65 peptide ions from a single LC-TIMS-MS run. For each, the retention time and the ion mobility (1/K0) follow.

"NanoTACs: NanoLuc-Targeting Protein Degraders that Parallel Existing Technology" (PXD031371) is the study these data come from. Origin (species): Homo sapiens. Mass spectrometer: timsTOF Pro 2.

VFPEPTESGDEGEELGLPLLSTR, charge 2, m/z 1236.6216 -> 1/K0 1.263, RT 103.3 min
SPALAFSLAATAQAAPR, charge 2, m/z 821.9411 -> 1/K0 1.155, RT 88.3 min
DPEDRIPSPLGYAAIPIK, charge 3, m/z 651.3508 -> 1/K0 0.849, RT 94.1 min
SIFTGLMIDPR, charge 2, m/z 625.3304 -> 1/K0 0.965, RT 95.6 min
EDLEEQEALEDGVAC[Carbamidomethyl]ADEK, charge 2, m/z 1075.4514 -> 1/K0 1.185, RT 74.8 min
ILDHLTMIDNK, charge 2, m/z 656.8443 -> 1/K0 0.968, RT 65.4 min
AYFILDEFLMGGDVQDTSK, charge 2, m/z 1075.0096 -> 1/K0 1.177, RT 112.5 min
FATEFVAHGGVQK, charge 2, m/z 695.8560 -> 1/K0 0.992, RT 50.0 min
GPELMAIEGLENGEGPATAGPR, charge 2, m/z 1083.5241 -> 1/K0 1.268, RT 91.6 min
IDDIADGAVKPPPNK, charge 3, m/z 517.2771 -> 1/K0 0.881, RT 49.5 min
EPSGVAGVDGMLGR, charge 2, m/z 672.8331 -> 1/K0 0.955, RT 70.1 min
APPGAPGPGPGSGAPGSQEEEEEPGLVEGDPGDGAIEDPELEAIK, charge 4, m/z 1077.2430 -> 1/K0 1.180, RT 95.1 min
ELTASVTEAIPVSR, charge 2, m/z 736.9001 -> 1/K0 0.993, RT 75.5 min
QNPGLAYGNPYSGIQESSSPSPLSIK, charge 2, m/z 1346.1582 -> 1/K0 1.334, RT 90.2 min
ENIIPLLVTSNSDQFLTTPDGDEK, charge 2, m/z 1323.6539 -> 1/K0 1.352, RT 106.5 min
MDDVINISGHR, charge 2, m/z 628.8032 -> 1/K0 0.918, RT 52.8 min
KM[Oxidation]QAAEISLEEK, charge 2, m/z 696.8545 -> 1/K0 0.945, RT 54.6 min
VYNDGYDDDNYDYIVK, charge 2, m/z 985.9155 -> 1/K0 1.118, RT 76.3 min
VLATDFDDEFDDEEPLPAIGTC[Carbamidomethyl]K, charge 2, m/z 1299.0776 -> 1/K0 1.321, RT 100.7 min
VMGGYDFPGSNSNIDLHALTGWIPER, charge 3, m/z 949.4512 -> 1/K0 0.965, RT 106.7 min
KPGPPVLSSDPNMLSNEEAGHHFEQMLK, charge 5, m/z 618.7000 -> 1/K0 0.872, RT 82.8 min
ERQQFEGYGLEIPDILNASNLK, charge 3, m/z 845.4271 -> 1/K0 0.965, RT 103.0 min
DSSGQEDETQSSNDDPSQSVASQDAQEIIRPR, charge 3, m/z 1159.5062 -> 1/K0 1.050, RT 72.9 min
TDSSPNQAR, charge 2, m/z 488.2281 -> 1/K0 0.781, RT 11.0 min
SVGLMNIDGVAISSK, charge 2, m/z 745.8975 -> 1/K0 1.011, RT 87.0 min
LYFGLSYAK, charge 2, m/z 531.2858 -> 1/K0 0.867, RT 79.6 min
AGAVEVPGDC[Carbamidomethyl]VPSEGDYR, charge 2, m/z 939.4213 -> 1/K0 1.073, RT 66.7 min
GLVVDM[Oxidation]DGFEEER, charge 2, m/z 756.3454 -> 1/K0 0.978, RT 69.0 min
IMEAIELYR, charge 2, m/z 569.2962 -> 1/K0 0.898, RT 77.6 min
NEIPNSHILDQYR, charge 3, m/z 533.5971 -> 1/K0 0.791, RT 65.5 min
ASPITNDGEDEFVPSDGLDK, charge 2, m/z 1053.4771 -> 1/K0 1.195, RT 80.3 min
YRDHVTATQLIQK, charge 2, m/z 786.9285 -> 1/K0 1.007, RT 42.7 min
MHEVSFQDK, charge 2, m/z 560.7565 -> 1/K0 0.855, RT 37.0 min
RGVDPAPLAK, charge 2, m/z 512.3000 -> 1/K0 0.872, RT 34.8 min
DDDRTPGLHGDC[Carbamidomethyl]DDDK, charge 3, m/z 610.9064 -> 1/K0 0.820, RT 34.1 min
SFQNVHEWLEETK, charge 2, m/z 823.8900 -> 1/K0 1.047, RT 73.0 min
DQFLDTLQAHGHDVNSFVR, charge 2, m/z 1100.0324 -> 1/K0 1.216, RT 85.4 min
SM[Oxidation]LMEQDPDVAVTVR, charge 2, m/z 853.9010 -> 1/K0 1.043, RT 71.1 min
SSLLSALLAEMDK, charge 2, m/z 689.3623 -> 1/K0 0.964, RT 111.0 min
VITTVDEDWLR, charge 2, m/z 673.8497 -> 1/K0 0.956, RT 84.4 min
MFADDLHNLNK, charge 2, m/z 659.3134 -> 1/K0 0.952, RT 59.2 min
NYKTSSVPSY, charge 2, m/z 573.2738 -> 1/K0 0.888, RT 39.8 min
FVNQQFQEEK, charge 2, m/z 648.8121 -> 1/K0 0.927, RT 44.5 min
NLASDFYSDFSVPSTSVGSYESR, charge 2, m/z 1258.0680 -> 1/K0 1.290, RT 101.6 min
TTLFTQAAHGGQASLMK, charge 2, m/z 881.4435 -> 1/K0 1.208, RT 63.3 min
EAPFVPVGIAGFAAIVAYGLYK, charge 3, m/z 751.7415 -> 1/K0 1.028, RT 118.7 min
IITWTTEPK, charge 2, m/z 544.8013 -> 1/K0 0.874, RT 59.2 min
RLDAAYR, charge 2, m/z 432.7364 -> 1/K0 0.791, RT 13.6 min
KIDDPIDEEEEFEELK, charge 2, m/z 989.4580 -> 1/K0 1.137, RT 86.8 min
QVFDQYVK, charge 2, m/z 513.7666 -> 1/K0 0.849, RT 56.1 min
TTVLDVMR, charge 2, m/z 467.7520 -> 1/K0 0.816, RT 66.0 min
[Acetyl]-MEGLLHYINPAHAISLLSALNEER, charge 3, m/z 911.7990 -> 1/K0 1.031, RT 117.7 min
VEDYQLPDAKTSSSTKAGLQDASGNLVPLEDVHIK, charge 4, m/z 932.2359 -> 1/K0 0.958, RT 89.2 min
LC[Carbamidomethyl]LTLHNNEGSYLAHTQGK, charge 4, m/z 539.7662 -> 1/K0 0.854, RT 61.0 min
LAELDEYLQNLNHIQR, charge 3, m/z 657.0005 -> 1/K0 0.918, RT 93.6 min
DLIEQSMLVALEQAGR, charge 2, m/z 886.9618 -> 1/K0 1.052, RT 109.7 min
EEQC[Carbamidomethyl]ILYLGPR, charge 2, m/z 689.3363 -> 1/K0 0.955, RT 76.5 min
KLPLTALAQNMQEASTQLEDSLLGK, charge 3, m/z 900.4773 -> 1/K0 0.974, RT 113.2 min
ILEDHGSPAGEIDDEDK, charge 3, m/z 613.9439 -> 1/K0 0.794, RT 52.0 min
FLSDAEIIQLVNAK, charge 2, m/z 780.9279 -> 1/K0 1.039, RT 101.2 min
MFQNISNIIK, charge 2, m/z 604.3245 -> 1/K0 0.931, RT 82.2 min
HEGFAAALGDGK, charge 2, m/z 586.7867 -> 1/K0 0.905, RT 44.4 min
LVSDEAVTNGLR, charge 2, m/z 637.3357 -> 1/K0 0.916, RT 58.0 min
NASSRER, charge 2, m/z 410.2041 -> 1/K0 0.747, RT 12.7 min
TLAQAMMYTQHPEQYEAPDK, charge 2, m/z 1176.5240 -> 1/K0 1.313, RT 71.0 min